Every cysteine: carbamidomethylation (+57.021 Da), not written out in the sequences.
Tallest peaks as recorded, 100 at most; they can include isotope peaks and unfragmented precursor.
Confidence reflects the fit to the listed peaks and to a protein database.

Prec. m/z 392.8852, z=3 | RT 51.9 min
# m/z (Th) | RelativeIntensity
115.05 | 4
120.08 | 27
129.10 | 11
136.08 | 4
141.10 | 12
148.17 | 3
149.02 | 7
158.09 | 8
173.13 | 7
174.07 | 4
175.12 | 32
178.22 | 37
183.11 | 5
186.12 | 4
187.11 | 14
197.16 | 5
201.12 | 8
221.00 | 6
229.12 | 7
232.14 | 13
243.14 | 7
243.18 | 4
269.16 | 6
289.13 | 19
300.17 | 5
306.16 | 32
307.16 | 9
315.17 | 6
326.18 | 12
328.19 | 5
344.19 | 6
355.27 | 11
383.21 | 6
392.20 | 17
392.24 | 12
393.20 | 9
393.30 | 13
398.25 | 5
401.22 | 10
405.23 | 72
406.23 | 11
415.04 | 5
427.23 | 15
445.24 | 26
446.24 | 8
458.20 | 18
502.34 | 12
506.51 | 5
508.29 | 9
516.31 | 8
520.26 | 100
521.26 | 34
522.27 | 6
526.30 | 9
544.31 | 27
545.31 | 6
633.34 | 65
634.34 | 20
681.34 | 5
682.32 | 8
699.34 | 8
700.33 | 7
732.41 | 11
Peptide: K[GG]TTVLDVMR
Estimated probability: 99%
PTMs: a diglycine remnant of ubiquitin on K1
Theoretical neutral mass: 1175.6332 Da
Error: +0.4 ppm
Backbone bonds with an ion: 7 of 8
Order taken from the database: K1-T2
Interpreted peaks:
158.09	y1-NH3+
173.13	internal-TV-CO
175.12	y1+
183.11	internal-TV-H2O
201.12	internal-TV
229.12	internal-LD
289.13	y2-NH3+
306.16	y2+
307.16	y2+ iso1
326.18	b2-H2O+
328.19	internal-VLD
344.19	b2+
405.23	y3+
406.23	y3+ iso1
427.23	b3-H2O+
445.24	b3+
446.24	b3+ iso1
516.31	a4+
520.26	y4+
521.26	y4+ iso1
522.27	y4+ iso2
526.30	b4-H2O+
544.31	b4+
545.31	b4+ iso1
633.34	y5+
634.34	y5+ iso1
732.41	y6+

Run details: This one is from Homo sapiens. The sample: strain: HEK293T; material: cells; extract: K-ε-GG ubiquitin remnant peptide enrichment. Digestion was done with trypsin. Instrument: Orbitrap Fusion Lumos (fragmentation by HCD).